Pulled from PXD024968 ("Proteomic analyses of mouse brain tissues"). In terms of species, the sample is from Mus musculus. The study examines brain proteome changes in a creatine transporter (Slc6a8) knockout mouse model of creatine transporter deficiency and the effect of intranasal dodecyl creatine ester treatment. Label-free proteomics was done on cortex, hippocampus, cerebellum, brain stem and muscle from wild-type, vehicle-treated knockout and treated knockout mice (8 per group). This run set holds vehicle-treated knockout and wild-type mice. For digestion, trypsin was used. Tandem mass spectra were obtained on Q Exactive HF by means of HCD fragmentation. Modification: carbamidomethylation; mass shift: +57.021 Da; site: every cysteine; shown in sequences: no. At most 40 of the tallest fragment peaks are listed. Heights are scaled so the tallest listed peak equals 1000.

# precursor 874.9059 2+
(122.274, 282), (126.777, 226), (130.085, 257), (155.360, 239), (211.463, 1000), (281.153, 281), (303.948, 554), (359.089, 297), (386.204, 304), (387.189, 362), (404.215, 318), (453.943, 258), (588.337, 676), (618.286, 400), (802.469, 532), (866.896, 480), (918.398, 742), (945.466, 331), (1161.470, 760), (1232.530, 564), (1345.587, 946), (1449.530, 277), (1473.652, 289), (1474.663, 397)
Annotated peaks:
  404.215 y3 +QEK
  588.337 y5 +AI
  618.286 b6
  918.398 b9 +AND
  1161.470 b11 +QD
  1232.530 b12 +A
  1345.587 b13 +I
  1473.652 b14 +Q
  130.085 y1-NH3
  386.204 y3-H2O
  387.189 y3-NH3
  1474.663 b14 M+1
Rank 1: SSSRAEANDQDAIQEK
Conf.: 90%
Formula: C68H113N23O31
Calculated mass: 1747.7973 Da
Mass error: -0.0 ppm
Explained intensity: 56%
Protein match: Myotilin (Myot, Q9JIF9)
Location: 229-244
Organism: Mus musculus
Measured neutral mass: 1747.797 Da